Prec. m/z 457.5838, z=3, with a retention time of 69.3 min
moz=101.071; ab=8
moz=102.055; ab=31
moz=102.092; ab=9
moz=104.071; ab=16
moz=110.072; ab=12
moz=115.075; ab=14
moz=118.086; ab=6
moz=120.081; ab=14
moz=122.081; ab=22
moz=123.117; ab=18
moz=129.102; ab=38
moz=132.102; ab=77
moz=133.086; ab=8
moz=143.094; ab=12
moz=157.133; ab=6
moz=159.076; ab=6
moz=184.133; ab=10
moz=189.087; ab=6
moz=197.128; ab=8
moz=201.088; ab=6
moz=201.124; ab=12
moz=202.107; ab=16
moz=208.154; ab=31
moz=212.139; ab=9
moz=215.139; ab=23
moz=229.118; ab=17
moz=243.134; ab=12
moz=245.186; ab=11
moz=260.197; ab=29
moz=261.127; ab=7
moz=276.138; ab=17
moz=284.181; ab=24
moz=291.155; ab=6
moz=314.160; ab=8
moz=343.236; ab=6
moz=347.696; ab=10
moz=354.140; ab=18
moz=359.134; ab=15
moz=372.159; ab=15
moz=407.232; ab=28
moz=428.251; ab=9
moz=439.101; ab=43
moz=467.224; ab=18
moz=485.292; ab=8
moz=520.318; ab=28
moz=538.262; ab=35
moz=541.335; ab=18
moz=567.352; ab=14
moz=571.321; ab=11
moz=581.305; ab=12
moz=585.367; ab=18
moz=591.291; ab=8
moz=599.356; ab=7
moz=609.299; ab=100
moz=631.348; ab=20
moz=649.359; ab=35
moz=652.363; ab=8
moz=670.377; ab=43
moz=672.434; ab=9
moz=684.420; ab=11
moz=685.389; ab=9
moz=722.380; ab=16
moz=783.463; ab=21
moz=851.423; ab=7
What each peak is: 132.10 [y1], 260.20 [y2], 407.23 [y3], 520.32 [y4], 649.36 [y5], 354.14 [b3], 467.22 [b4], 538.26 [b5], 609.30 [b6], 722.38 [b7], 851.42 [b8], 343.24 [y3-64], 631.35 [y5-18], 591.29 [b6-18], 189.09 [a2], 581.31 [a6], 102.06 [immonium E], 110.07 [immonium H]
Assignment: SEHLAAIEIM[Oxidation]KL - 0.99
Mods: oxidation on M10; Error: +1.5 ppm; Backbone bonds with an ion: 9 of 11; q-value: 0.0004

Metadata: Source organism: Homo sapiens. Sample details: strain: HMy2.C1R transfected with HLA-B*40:02; material: B lymphoblastoid cells; extract: HLA class I-bound peptides (W6/32 immunoaffinity, acid elution). Digestion enzyme: none used. Recorded with HCD fragmentation (instrument: Q Exactive).